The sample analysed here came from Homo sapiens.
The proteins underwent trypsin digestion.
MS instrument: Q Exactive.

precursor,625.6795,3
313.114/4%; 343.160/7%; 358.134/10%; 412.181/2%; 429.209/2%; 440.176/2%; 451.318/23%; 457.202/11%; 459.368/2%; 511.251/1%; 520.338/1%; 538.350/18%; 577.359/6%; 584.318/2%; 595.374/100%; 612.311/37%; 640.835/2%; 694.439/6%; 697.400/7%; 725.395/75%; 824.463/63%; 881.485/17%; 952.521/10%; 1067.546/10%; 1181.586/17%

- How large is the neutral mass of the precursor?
  1874.017 Da, obtained as 3 × (m/z − 1.00728).

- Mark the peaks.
  m/z 343.160: int. VGAD
m/z 358.134: int. GADN
m/z 451.318: y1
m/z 520.338: y2-H2O
m/z 538.350: y2
m/z 577.359: y3-H2O
m/z 584.318: a2
m/z 595.374: y3
m/z 612.311: b2
m/z 694.439: y4
m/z 697.400: a3
m/z 725.395: b3
m/z 824.463: b4
m/z 881.485: b5
m/z 952.521: b6
m/z 1067.546: b7
m/z 1181.586: b8

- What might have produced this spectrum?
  {"[TMTpro]-C[Carbamidomethyl]FIVGADNVGSK[TMTpro]": "99%"}

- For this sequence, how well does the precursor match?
  A theoretical m/z of 625.6812 puts the error at -2.7 ppm.